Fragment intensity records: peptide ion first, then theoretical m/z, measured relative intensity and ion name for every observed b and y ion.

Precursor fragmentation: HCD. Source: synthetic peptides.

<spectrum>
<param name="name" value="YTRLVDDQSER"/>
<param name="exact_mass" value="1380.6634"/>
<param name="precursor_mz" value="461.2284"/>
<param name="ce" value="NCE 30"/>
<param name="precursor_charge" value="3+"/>
<Mz>175.119 196.100 260.130 265.118 267.655 304.162 317.190 317.643 374.703 391.194 421.219 432.217 519.252 534.303 559.283 609.807 633.372 634.279 748.399 749.306 848.374 863.426</Mz>
<int>0.250 0.030 0.020 0.060 0.050 0.180 0.030 0.020 0.090 1.000 0.200 0.100 0.410 0.310 0.240 0.750 0.230 0.250 0.240 0.340 0.020 0.230</int>
<ann>"y1" "y3²⁺" "y4²⁺" "b2" "b4²⁺" "y2" "b5²⁺" "y5²⁺" "b6²⁺" "y3" "b3" "b7²⁺" "y4" "b4" "y9²⁺" "y10²⁺" "b5" "y5" "b6" "y6" "y7" "b7"</ann>
</spectrum>

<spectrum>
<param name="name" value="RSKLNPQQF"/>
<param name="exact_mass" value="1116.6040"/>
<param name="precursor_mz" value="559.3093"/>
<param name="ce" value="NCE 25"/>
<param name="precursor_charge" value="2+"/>
<Mz>166.086 294.145 348.711 372.235 412.741 422.203 476.770 485.319 519.256 599.362 633.299 696.415 824.474 952.532</Mz>
<int>0.030 0.200 0.020 0.030 0.240 0.020 1.000 0.130 0.330 0.570 0.070 0.050 0.410 0.010</int>
<ann>"y1" "y2" "b6²⁺" "b3" "b7²⁺" "y3" "b8²⁺" "b4" "y4" "b5" "y5" "b6" "b7" "b8"</ann>
</spectrum>

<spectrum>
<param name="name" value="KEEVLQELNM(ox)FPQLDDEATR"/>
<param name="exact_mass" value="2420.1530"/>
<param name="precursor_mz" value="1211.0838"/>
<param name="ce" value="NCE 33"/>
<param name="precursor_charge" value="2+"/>
<Mz>175.119 258.145 276.167 347.204 387.187 476.246 486.256 591.273 596.286 599.340 706.300 727.398 819.384 856.441 947.443 969.525 1044.496 1083.568 1191.564 1230.604 1377.672 1452.642</Mz>
<int>0.140 0.130 0.070 0.150 0.140 0.400 0.200 0.420 0.020 0.220 0.200 0.130 0.130 0.180 0.060 0.120 1.000 0.080 0.270 0.040 0.040 0.070</int>
<ann>"y1" "b2" "y2" "y3" "b3" "y4" "b4" "y5" "y10²⁺" "b5" "y6" "b6" "y7" "b7" "y8" "b8" "y9" "b9" "y10" "b10" "b11" "y12"</ann>
</spectrum>